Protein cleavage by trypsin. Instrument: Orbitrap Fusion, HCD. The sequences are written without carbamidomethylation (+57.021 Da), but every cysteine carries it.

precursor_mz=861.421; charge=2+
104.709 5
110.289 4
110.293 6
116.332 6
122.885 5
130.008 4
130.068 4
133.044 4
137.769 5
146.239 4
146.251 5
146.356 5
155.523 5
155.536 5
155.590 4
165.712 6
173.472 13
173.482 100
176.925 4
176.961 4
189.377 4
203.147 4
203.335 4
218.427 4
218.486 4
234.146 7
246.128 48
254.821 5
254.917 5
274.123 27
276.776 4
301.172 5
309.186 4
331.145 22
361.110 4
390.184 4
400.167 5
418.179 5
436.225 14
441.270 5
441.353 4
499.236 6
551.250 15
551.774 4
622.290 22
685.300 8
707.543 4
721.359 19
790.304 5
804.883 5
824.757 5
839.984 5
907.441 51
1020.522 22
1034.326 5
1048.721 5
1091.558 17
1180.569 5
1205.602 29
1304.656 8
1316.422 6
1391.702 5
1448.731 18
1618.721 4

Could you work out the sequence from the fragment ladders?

The precursor m/z of 861.421 at charge 2+ translates to a neutral mass of 1720.827 Da.

Start at 19.018 (water plus a proton) and follow the y series from the C-terminus:
y2 234.146: +215.128 = maybe K + S; order not shown
y4 436.225: +202.079 = maybe A + M, or T + T; order not shown
y5 551.250: +115.025 = D
y6 622.290: +71.040 = A
y7 721.359: +99.069 = V
y8 907.441: +186.082 = W
y9 1020.522: +113.081 = L/I
y10 1091.558: +71.036 = A
y11 1205.602: +114.044 = N
y13 1391.702: +186.100 = maybe S + V; order not shown
y14 1448.731: +57.029 = G
From: last y ion; to: whole peptide (MH+); difference: 273.10 = maybe C(+57.02) + L/I, or S + W; order not shown

b series, reading in from the N-terminus, initial value a proton (1.007):
b2 274.123: +273.116 = maybe C(+57.02) + L/I, or S + W; order not shown
b3 331.145: +57.022 = G
b4 418.179: +87.034 = S

Given the precursor mass, the b ion at 418.179 and the y ion at 1205.602 break bonds that are 99.06 apart: V

Partial sequence: <273.116>GSVNALWVAD<202.079><215.128>. Leu and Ile weigh the same, so both are written L.

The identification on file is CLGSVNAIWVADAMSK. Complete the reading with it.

The gap of 273.116 is C[Carbamidomethyl]L, calculated 273.115.
The gap of 202.079 is AM, calculated 202.078.
The gap of 215.128 is SK, calculated 215.127.
The whole peptide comes to 1720.828 Da, against 1720.827 measured.

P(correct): 99%
Assigned peaks:
- a1, 133.044
- y2, 234.146
- a2, 246.128
- b2, 274.123
- b3, 331.145
- a4, 390.184
- b4-H2O, 400.167
- b4, 418.179
- y4, 436.225
- b5-H2O, 499.236
- y5, 551.250
- y6, 622.290
- b7-NH3, 685.300
- y7, 721.359
- y8, 907.441
- y9, 1020.522
- y10, 1091.558
- y11, 1205.602
- y13, 1391.702
- y14, 1448.731